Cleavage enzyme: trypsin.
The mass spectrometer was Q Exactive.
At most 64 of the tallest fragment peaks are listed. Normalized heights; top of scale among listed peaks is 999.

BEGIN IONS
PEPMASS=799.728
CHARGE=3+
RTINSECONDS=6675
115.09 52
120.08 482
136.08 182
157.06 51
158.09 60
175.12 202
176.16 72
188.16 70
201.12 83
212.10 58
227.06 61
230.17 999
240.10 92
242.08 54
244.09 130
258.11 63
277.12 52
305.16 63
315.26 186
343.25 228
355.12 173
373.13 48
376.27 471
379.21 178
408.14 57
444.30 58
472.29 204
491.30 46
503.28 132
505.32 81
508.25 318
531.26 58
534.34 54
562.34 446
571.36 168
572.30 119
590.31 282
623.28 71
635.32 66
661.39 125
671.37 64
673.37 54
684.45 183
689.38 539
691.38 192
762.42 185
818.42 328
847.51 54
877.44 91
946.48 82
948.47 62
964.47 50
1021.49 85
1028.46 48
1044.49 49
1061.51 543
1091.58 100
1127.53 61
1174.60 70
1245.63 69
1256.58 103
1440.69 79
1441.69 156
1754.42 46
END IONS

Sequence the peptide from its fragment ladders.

The neutral mass calculated from the precursor m/z 799.728 and charge 3+ is 2396.162 Da.

y ions: C-terminus first, starting mass water plus a proton (19.018):
y1 376.27: +357.25 = K(+229.16)
y2 505.32: +129.05 = E
y3 562.34: +57.02 = G
y4 691.38: +129.04 = E
y5 762.42: +71.04 = A
y6 877.44: +115.02 = D
y7 964.47: +87.03 = S
y8 1021.49: +57.02 = G
Difference between MH+ and the last y ion: 1375.68 = a stretch that the mass alone does not identify

For the b series, read from the N-terminus and start from a proton (1.007):
b1 343.25: +342.24 = L/I with the terminal +229.16
b2 503.28: +160.03 = C(+57.02)
b3 590.31: +87.03 = S
b4 689.38: +99.07 = V
b5 818.42: +129.04 = E
b6 946.48: +128.06 = Q
b7 1061.51: +115.03 = D
b8 1174.60: +113.09 = L/I
b9 1245.63: +71.03 = A

From b 1245.63, y 1021.49 and the neutral mass: 131.06 = M

The spectrum is assigned to [TMT6plex]-LC[Carbamidomethyl]SVEQDLAMGSDAEGEK[TMT6plex], calculated mass 2396.161 Da. Telling L from I takes more than these masses.

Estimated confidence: high, 99%
Annotation: intact tag = 230.17, int(EQ-H2O) = 240.10, int(QD) = 244.09, int(EQ) = 258.11, a1 = 315.26, b1 = 343.25, int(EQD-H2O) = 355.12, int(EQD) = 373.13, y1 = 376.27, b2 = 503.28, y2 = 505.32, y3 = 562.34, b3-H2O = 572.30, b3 = 590.31, a4 = 661.39, b4-H2O = 671.37, y4-H2O = 673.37, b4 = 689.38, y4 = 691.38, y5 = 762.42, b5 = 818.42, y6 = 877.44, b6 = 946.48, y7 = 964.47, y8 = 1021.49, b7-NH3 = 1044.49, b7 = 1061.51, b8 = 1174.60, b9 = 1245.63